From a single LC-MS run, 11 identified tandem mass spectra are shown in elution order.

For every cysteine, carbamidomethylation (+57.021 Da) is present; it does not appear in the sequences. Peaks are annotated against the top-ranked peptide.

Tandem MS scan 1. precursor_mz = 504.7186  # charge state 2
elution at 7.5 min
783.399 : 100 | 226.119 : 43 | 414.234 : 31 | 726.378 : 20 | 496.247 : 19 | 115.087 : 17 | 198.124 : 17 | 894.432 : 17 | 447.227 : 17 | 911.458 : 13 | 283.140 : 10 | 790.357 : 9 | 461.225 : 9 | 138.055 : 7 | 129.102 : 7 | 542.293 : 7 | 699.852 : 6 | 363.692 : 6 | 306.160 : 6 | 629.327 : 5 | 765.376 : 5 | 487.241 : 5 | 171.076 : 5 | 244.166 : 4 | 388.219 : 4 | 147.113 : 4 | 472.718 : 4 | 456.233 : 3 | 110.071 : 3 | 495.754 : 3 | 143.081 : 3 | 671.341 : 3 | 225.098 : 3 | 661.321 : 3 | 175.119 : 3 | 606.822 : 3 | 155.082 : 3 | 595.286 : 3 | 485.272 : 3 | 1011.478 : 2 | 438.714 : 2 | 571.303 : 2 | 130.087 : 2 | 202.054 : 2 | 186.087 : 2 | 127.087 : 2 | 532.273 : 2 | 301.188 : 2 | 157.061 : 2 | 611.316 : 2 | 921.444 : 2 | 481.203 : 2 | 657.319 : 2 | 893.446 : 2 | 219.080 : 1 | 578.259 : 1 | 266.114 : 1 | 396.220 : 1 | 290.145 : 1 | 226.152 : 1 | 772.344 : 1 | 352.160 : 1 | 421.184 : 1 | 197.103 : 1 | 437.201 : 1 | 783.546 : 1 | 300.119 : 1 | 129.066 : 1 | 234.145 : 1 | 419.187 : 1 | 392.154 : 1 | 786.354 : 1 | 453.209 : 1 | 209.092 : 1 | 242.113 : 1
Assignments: 155.082 [b2-CH4SO], 175.119 [y1], 219.080 [b2], 290.145 [y2], 419.187 [y3], 472.718 [precursor-CH4SO^2], 532.273 [y4], 661.321 [y5], 772.344 [y6-H2O], 790.357 [y6]
Assignment: AM[Oxidation]EELEDR [fairly confident]

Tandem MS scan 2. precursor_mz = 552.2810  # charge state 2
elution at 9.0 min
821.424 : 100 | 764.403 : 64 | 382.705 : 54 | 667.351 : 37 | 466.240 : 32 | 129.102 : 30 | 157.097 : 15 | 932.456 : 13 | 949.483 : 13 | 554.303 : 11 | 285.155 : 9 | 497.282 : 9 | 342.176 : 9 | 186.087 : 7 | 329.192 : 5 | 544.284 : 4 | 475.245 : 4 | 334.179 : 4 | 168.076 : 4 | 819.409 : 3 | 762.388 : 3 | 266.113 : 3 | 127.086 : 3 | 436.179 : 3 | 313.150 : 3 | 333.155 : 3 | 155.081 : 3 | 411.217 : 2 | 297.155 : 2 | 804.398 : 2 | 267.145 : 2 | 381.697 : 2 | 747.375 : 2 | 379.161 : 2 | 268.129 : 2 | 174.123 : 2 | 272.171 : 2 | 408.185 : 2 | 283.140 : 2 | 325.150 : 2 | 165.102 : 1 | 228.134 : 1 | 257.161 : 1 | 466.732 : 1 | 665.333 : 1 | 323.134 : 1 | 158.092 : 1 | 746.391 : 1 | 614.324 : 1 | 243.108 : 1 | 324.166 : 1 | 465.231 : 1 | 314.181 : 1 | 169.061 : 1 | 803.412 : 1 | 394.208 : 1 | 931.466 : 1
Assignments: 158.092 [a2], 168.076 [b2-H2O], 169.061 [b2-NH3], 186.087 [b2], 243.108 [b3], 314.181 [a4], 324.166 [b4-H2O], 325.150 [b4-NH3], 342.176 [b4], 381.697 [y7^2], 665.333 [y6], 762.388 [y7]
Assignment: QGGVPGTFANR [fairly confident]

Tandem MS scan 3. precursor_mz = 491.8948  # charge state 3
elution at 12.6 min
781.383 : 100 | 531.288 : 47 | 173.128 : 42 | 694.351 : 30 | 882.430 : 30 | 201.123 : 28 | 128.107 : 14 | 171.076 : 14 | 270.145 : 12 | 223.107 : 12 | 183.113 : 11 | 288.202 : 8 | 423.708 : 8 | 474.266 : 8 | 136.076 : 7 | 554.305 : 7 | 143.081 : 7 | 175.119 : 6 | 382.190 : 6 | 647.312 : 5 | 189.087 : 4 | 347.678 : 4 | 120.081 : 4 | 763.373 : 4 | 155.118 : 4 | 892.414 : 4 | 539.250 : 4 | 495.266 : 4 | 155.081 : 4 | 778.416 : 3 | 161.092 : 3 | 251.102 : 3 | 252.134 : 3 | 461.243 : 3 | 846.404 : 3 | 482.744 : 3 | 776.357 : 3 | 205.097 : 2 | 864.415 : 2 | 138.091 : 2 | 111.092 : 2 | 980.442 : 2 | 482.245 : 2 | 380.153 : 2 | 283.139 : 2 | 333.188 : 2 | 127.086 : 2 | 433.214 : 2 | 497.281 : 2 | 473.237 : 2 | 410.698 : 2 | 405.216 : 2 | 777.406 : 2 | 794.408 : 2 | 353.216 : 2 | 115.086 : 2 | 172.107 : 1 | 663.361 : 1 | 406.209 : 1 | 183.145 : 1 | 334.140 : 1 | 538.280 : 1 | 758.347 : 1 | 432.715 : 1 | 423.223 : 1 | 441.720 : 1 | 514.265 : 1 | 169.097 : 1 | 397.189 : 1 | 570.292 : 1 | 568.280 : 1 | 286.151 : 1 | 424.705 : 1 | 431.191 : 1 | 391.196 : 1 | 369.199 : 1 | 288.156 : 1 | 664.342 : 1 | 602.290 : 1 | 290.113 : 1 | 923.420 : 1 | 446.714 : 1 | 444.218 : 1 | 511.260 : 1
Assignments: 120.081 [F immonium], 175.119 [y1], 333.188 [y3], 380.153 [b5-NH3], 397.189 [b5], 444.218 [y4-NH3], 461.243 [y4], 539.250 [y10^2], 647.312 [y6], 758.347 [y7-H2O], 776.357 [y7], 923.420 [y8], 980.442 [y9]
Assignment: GGPGQPGFEGEQGTR [fairly confident]

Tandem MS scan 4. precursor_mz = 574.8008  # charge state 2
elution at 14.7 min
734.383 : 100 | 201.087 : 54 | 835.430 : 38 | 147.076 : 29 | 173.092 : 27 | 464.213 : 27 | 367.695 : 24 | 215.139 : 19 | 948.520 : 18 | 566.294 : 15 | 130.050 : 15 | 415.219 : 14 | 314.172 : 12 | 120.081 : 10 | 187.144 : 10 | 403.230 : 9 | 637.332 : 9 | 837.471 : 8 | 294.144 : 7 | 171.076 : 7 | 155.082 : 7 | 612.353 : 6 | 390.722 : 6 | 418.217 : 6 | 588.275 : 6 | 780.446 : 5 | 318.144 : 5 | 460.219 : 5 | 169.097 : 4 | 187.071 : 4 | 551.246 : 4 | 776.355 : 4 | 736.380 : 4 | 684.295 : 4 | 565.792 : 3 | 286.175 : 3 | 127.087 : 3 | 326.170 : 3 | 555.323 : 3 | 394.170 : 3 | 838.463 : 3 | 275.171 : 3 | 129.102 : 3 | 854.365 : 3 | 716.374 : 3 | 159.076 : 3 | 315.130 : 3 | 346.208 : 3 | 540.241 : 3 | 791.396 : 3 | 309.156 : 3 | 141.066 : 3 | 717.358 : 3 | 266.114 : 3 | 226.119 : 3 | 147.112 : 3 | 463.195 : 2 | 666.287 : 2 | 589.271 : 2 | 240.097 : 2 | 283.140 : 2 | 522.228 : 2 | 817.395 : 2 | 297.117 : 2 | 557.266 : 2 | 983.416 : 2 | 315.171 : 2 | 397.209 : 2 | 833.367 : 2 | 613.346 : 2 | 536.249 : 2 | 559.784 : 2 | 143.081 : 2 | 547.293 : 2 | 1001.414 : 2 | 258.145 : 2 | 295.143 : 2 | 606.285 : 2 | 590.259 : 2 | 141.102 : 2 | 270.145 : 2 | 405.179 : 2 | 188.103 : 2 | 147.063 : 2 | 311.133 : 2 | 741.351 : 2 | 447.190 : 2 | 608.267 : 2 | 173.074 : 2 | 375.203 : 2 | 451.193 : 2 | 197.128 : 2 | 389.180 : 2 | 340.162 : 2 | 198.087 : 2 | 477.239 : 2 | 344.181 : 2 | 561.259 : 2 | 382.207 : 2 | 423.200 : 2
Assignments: 129.102 [y1-H2O], 141.102 [internal PA-CO], 147.112 [y1], 169.097 [internal PA], 173.092 [a2], 187.144 [internal IT-CO], 197.128 [internal IT-H2O], 201.087 [b2], 215.139 [internal IT], 258.145 [y2-NH3], 270.145 [internal TPA], 275.171 [y2], 286.175 [a3], 314.172 [b3], 326.170 [internal EIT-H2O], 344.181 [internal EIT], 346.208 [y3], 367.695 [y7^2], 389.180 [internal PAYG], 397.209 [b4-H2O], 403.230 [y4], 415.219 [b4], 418.217 [y8^2], 460.219 [internal PAYGA], 565.792 [precursor-H2O^2], 566.294 [y5], 588.275 [internal PAYGAQ], 637.332 [y6], 717.358 [y7-NH3], 734.383 [y7], 835.430 [y8], 948.520 [y9]
Assignment: AEITPAYGAQK [confident]

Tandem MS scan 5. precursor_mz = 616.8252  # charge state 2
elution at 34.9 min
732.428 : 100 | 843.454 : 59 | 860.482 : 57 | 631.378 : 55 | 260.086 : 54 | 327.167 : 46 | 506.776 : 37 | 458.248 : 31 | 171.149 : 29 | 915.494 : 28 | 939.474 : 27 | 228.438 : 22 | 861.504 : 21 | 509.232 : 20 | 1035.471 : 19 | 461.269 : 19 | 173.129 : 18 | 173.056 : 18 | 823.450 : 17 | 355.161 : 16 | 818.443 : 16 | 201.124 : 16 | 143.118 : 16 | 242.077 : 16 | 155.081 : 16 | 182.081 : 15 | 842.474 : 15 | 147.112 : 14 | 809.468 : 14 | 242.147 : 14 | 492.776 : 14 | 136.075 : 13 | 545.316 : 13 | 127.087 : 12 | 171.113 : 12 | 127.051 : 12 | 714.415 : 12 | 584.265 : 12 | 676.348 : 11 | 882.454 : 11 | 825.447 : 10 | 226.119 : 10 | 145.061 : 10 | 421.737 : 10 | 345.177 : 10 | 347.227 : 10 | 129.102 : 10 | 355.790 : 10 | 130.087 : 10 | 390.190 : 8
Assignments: 129.102 [y1-H2O], 130.087 [y1-NH3], 143.118 [internal GI-CO], 145.061 [a2], 147.112 [y1], 171.113 [internal GI], 173.056 [b2], 173.129 [internal SL-CO], 201.124 [internal SL], 242.077 [b3-H2O], 242.147 [internal LQ], 260.086 [b3], 347.227 [y3], 355.161 [b4-H2O], 421.737 [y8-H2O^2], 461.269 [y4], 584.265 [b6-H2O], 631.378 [y6], 714.415 [y7-H2O], 732.428 [y7], 842.474 [y8-H2O], 843.454 [y8-NH3], 860.482 [y8]
Assignment: GDSLQTGINSLK [confident]

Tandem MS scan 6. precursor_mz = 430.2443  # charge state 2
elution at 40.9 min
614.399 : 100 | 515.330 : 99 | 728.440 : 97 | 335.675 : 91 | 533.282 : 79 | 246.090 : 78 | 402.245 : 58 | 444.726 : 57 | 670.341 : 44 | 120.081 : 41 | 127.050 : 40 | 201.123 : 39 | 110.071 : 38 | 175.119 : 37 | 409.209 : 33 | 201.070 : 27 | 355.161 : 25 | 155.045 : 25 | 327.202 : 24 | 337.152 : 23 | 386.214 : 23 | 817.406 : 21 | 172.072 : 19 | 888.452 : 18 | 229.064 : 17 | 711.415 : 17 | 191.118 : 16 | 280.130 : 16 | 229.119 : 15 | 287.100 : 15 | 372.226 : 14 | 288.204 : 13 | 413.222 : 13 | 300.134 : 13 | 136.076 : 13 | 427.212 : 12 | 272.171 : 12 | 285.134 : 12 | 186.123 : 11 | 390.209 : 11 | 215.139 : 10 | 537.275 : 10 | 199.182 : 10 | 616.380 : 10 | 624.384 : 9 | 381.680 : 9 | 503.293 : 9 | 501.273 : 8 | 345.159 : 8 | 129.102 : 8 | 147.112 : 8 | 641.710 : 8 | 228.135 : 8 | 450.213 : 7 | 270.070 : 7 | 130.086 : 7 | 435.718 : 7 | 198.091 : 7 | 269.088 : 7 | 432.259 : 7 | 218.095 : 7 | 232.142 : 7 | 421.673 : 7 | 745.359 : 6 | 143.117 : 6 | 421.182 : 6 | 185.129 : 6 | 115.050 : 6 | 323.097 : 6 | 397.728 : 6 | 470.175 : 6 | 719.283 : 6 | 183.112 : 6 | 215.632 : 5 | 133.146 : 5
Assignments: 175.119 [y1], 218.095 [a2], 229.064 [b2-NH3], 246.090 [b2], 288.204 [y2], 327.202 [internal NVL], 345.159 [b3], 402.245 [y3], 515.330 [y4], 614.399 [y5], 711.415 [y6-NH3], 728.440 [y6]
Assignment: MNVLNIR [confident]
Looks chimeric with: GNDIAFHFNPR, 3+, precursor 429.88. Ions: 172.072 [b2], 272.171 [y2], 287.100 [b3], 386.214 [y3], 533.282 [y4], 670.341 [y5], 817.406 [y6], 888.452 [y7]

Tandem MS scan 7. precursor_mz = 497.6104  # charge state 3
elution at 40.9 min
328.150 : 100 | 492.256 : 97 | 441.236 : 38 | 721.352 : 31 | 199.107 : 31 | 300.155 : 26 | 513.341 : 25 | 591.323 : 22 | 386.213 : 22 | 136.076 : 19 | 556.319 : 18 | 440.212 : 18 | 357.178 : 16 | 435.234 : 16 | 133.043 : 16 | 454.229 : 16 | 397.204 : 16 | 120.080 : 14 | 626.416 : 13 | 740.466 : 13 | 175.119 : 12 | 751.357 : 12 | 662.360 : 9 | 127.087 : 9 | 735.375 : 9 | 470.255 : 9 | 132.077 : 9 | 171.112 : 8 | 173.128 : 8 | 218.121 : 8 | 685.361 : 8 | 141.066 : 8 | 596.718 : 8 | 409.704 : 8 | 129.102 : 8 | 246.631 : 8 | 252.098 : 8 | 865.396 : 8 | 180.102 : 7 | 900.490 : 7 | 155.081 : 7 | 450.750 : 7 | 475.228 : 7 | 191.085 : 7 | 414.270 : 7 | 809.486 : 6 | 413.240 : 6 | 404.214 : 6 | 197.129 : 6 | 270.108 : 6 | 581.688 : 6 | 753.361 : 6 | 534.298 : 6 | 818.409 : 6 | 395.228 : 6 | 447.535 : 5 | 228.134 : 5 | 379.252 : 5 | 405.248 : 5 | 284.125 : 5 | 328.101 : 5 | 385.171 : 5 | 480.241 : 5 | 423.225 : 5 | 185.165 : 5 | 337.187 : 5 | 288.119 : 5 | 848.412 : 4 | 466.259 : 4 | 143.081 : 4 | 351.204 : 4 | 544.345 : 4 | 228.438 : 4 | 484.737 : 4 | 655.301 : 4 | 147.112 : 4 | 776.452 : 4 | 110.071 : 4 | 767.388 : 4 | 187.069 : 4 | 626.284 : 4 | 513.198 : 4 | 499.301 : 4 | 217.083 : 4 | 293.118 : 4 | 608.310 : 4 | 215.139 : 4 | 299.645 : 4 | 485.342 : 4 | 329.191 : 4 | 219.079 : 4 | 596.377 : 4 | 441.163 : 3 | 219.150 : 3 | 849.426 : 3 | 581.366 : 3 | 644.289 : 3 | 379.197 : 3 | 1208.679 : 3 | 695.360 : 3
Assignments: 133.043 [C(cam) immonium], 136.076 [Y immonium], 175.119 [y1], 218.121 [y3^2], 246.631 [y4^2], 414.270 [b4], 435.234 [y3], 450.750 [b8^2], 475.228 [y4-NH3], 485.342 [a5], 492.256 [y4], 513.341 [b5], 591.323 [y5], 626.416 [b6], 740.466 [b7], 751.357 [y6], 865.396 [y7], 900.490 [b8]
Assignment: KATLVLNCVGPYR [confident]

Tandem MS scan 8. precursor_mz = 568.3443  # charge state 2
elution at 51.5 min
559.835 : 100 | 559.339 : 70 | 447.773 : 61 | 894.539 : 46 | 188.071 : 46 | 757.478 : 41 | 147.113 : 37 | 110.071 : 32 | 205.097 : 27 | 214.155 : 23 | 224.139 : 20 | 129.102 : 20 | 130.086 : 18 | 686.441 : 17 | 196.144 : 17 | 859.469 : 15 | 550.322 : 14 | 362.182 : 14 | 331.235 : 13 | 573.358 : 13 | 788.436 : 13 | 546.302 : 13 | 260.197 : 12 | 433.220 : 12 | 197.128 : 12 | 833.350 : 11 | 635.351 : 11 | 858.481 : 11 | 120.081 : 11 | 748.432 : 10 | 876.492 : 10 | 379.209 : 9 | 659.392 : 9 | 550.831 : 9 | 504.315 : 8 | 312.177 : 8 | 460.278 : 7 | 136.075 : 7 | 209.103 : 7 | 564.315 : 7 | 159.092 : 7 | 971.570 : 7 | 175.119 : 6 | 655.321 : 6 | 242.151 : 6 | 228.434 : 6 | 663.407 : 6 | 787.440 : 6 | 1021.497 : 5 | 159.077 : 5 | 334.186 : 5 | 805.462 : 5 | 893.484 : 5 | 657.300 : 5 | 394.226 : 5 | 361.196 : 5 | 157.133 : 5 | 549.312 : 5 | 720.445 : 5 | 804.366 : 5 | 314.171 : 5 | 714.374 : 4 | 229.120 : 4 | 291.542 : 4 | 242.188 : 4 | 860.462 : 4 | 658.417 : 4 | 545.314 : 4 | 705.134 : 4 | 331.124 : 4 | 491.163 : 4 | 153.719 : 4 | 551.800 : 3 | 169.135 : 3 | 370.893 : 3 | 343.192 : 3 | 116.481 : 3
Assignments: 110.071 [H immonium], 129.102 [y1-H2O], 130.086 [y1-NH3], 147.113 [y1], 209.103 [internal HA], 214.155 [a2], 224.139 [b2-H2O], 242.151 [b2], 242.188 [y2-H2O], 260.197 [y2], 314.171 [internal LEA], 331.235 [y3], 361.196 [b3-H2O], 362.182 [b3-NH3], 379.209 [b3], 394.226 [b7-H2O^2], 433.220 [b4-NH3], 447.773 [y8^2], 460.278 [y4], 504.315 [y9^2], 545.314 [b5-H2O], 546.302 [b5-NH3], 559.339 [precursor-H2O^2], 559.835 [precursor-NH3^2], 573.358 [y5], 659.392 [b6-NH3], 686.441 [y6], 757.478 [y7], 787.440 [b7-H2O], 788.436 [b7-NH3], 805.462 [b7], 858.481 [b8-H2O], 859.469 [b8-NH3], 876.492 [b8], 894.539 [y8], 971.570 [b9-H2O]
Assignment: QLHALLEALK [confident]

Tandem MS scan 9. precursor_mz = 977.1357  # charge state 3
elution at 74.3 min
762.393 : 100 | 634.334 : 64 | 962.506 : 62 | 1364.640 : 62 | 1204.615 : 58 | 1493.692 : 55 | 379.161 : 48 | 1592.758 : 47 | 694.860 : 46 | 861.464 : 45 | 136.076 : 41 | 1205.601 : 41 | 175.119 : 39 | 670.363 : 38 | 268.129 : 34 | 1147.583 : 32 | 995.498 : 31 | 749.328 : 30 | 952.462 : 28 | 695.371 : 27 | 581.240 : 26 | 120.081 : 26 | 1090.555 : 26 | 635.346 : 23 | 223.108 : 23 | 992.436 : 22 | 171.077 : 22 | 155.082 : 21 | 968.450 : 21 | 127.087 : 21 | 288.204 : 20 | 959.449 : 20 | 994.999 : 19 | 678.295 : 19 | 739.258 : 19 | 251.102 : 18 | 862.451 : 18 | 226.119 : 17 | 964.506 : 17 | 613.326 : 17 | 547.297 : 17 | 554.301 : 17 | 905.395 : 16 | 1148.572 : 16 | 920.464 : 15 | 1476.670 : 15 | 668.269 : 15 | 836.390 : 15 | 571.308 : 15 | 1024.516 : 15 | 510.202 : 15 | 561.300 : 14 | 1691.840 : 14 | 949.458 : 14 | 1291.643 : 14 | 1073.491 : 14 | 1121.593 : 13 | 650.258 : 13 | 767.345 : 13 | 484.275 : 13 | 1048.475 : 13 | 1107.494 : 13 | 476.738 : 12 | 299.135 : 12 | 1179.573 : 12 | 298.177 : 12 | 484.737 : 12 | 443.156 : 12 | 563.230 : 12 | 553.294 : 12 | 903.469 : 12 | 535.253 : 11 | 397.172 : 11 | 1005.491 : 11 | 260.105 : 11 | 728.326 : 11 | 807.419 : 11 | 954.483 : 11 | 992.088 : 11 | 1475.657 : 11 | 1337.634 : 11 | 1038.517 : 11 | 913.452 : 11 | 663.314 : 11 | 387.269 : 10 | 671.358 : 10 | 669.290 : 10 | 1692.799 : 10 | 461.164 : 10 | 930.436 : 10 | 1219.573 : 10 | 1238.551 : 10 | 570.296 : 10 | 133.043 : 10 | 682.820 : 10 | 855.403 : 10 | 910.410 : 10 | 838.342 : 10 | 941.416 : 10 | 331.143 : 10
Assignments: 133.043 [C(cam) immonium], 136.076 [Y immonium], 175.119 [y1], 223.108 [a2], 251.102 [b2], 260.105 [internal QM], 288.204 [y2], 298.177 [internal PSL], 331.143 [internal QMA], 379.161 [b3], 387.269 [y3], 510.202 [b4], 547.297 [y4], 563.230 [b5-H2O], 581.240 [b5], 634.334 [y5], 650.258 [b6-H2O], 668.269 [b6], 682.820 [y12^2], 749.328 [b7-H2O], 762.393 [y6], 767.345 [b7], 861.464 [y7], 941.416 [b9], 962.506 [y8], 994.999 [y18^2], 995.498 [y18^2+i], 1038.517 [y19^2], 1090.555 [y9], 1107.494 [b11-H2O], 1147.583 [y10], 1204.615 [y11], 1238.551 [b12], 1337.634 [b13], 1364.640 [y12], 1475.657 [y13-H2O], 1476.670 [y13-NH3], 1493.692 [y13], 1592.758 [y14], 1691.840 [y15]
Assignment: SYQMASVSSPSLVVECGGQTVQSCVIR [confident]

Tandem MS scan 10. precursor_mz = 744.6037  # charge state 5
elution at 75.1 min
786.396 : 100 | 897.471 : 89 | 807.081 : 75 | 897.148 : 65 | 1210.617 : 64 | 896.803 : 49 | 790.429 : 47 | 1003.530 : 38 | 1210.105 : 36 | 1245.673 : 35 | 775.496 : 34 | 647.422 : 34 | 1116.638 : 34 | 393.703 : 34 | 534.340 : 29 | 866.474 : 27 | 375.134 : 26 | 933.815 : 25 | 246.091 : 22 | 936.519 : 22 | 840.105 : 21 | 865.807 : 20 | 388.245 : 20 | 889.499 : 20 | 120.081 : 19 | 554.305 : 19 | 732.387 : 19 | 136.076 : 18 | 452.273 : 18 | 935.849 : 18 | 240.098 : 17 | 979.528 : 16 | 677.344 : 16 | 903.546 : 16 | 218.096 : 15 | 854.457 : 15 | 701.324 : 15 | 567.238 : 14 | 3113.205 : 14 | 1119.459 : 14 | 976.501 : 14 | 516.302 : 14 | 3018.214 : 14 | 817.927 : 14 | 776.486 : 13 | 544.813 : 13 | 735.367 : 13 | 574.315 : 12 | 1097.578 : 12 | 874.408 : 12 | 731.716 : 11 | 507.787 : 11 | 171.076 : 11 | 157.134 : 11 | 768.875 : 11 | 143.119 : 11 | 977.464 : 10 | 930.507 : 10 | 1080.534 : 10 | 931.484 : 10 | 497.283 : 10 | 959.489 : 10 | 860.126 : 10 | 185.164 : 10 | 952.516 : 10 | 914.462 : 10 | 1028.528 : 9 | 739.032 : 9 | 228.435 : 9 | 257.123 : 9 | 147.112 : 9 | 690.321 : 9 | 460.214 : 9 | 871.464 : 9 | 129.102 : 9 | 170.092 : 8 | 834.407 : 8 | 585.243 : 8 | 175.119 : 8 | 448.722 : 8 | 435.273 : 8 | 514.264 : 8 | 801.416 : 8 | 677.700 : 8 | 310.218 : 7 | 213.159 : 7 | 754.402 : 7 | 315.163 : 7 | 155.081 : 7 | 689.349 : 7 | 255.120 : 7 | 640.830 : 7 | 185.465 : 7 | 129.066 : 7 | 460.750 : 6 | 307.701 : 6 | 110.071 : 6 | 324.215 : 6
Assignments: 110.071 [H immonium], 129.102 [y1-H2O], 136.076 [Y immonium], 147.112 [y1], 157.134 [a2], 315.163 [y3-NH3], 324.215 [b6^2], 388.245 [b7^2], 393.703 [y7^2], 435.273 [b4], 448.722 [y8-H2O^2], 452.273 [b8^2], 507.787 [b9-NH3^2], 514.264 [y9^2], 516.302 [b9^2], 534.340 [b5], 544.813 [b10^2], 574.315 [y5], 647.422 [b6], 689.349 [y6], 731.716 [y19^3], 775.496 [b7], 786.396 [y7], 807.081 [y21^3], 840.105 [y22^3], 865.807 [b23^3], 896.803 [y24^3], 903.546 [b8], 914.462 [y8], 930.507 [precursor^4], 935.849 [b25^3], 1028.528 [y18^2], 1210.105 [y21^2], 1210.617 [y21^2+i], 1245.673 [b22-H2O^2]
Assignment: LALHVLQQQGLVPEHVESRPLYSPLQPDIEQGK [confident]

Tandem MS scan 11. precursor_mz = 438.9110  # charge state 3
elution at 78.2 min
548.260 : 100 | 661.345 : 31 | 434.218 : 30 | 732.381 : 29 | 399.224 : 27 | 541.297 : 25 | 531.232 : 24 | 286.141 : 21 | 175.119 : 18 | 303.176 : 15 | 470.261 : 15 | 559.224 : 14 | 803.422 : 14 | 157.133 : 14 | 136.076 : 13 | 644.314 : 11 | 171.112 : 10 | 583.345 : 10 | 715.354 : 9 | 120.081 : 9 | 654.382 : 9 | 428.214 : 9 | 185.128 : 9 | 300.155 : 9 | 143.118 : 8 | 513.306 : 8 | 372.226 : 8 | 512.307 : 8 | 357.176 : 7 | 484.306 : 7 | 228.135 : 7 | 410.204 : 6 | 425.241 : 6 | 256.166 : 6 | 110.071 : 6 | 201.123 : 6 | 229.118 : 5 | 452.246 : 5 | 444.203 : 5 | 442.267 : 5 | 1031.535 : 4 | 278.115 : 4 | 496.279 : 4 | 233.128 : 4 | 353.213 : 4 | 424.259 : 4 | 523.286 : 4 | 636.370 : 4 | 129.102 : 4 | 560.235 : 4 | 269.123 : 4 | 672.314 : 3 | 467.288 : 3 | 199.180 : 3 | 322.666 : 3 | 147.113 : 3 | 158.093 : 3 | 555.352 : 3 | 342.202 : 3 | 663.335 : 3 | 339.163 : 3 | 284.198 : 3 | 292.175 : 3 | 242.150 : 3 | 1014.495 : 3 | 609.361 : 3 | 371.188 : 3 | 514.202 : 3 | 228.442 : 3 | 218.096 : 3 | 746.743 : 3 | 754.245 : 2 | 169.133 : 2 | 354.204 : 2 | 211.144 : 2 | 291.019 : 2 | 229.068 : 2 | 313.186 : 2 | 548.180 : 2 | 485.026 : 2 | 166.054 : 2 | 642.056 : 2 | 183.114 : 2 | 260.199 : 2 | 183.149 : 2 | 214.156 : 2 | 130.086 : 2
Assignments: 143.118 [a2], 157.133 [internal LA-CO], 158.093 [y1-NH3], 171.112 [b2], 175.119 [y1], 185.128 [internal LA], 201.123 [internal LD-CO], 228.135 [internal LN], 229.118 [internal LD], 256.166 [internal LAA], 284.198 [b3], 286.141 [internal GLD], 300.155 [internal DLA], 303.176 [y2], 322.666 [y5-NH3^2], 342.202 [internal LDL], 399.224 [b4], 434.218 [y3], 512.307 [b5], 531.232 [y4-NH3], 548.260 [y4], 555.352 [a6], 583.345 [b6], 636.370 [b7-H2O], 644.314 [y5-NH3], 654.382 [b7], 661.345 [y5], 715.354 [y6-NH3], 732.381 [y6], 803.422 [y7], 1014.495 [y9-NH3], 1031.535 [y9]
Assignment: IGLDLAALNMQR [confident]

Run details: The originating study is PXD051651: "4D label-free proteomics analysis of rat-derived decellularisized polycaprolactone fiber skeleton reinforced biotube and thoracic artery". The sample is from Rattus norvegicus. Recorded for this sample: material: decellularized polycaprolactone fiber reinforced biotube. Proteins were proteolysed with trypsin. Acquired on Orbitrap Fusion with HCD.